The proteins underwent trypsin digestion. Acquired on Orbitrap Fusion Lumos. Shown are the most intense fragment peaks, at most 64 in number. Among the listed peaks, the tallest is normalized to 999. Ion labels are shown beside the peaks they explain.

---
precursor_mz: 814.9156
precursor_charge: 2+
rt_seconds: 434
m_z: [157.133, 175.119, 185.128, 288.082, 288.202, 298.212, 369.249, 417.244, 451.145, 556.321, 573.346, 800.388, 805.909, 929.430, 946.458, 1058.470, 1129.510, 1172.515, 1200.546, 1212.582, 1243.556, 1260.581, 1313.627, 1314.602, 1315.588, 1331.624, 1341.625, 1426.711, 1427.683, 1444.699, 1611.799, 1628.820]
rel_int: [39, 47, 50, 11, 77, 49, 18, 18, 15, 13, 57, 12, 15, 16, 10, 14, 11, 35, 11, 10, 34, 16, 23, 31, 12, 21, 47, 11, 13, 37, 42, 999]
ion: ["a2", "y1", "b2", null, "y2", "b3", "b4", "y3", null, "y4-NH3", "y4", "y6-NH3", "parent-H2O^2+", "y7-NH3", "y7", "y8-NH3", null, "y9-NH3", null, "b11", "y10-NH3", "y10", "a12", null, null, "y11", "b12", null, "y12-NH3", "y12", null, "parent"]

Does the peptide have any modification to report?
No, there is none to report.

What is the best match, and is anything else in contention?
- ALLAANEEEDREIR: 0.99